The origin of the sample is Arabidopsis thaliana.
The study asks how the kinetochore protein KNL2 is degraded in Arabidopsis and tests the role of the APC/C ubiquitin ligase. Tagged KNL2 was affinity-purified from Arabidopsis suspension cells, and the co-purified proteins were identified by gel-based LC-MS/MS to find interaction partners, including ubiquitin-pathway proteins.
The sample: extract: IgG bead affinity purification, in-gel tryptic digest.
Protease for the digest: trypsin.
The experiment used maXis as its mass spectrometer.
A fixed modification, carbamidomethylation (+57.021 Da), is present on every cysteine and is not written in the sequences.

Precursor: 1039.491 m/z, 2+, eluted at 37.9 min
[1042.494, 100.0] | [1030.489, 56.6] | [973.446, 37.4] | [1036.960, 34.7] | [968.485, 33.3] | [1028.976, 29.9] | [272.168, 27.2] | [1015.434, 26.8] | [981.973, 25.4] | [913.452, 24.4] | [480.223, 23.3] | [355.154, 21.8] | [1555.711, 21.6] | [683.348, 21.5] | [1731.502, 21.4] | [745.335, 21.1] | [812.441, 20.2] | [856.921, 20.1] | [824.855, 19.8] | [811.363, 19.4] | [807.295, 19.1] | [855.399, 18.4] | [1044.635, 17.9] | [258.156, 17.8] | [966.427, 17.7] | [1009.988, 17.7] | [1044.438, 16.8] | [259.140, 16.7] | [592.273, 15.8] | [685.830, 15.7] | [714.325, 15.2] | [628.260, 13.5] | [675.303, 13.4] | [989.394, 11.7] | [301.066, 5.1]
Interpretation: DHVQTYTQHIGDFTYPR, 99%
Modifications: none | Molecular formula: C93H132N26O29 | Calculated monoisotopic mass: 2076.9654 Da | Bond coverage: 8 of 16 | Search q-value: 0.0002 | Precursor neutral mass: 2076.967 Da
Explained peaks:
[1042.494, 100.0] unassigned | [1030.489, 56.6] parent-H2O++ | [973.446, 37.4] b8 | [1036.960, 34.7] unassigned | [968.485, 33.3] y8 | [1028.976, 29.9] unassigned | [272.168, 27.2] y2 | [1015.434, 26.8] unassigned | [981.973, 25.4] y16++ | [913.452, 24.4] y15++ | [480.223, 23.3] b4 | [355.154, 21.8] unassigned | [1555.711, 21.6] unassigned | [683.348, 21.5] y5 | [1731.502, 21.4] unassigned | [745.335, 21.1] unassigned | [812.441, 20.2] unassigned | [856.921, 20.1] unassigned | [824.855, 19.8] unassigned | [811.363, 19.4] unassigned | [807.295, 19.1] unassigned | [855.399, 18.4] y7 | [1044.635, 17.9] unassigned | [258.156, 17.8] unassigned | [966.427, 17.7] unassigned | [1009.988, 17.7] unassigned | [1044.438, 16.8] unassigned | [259.140, 16.7] unassigned | [592.273, 15.8] unassigned | [685.830, 15.7] unassigned | [714.325, 15.2] unassigned | [628.260, 13.5] unassigned | [675.303, 13.4] unassigned | [989.394, 11.7] unassigned | [301.066, 5.1] unassigned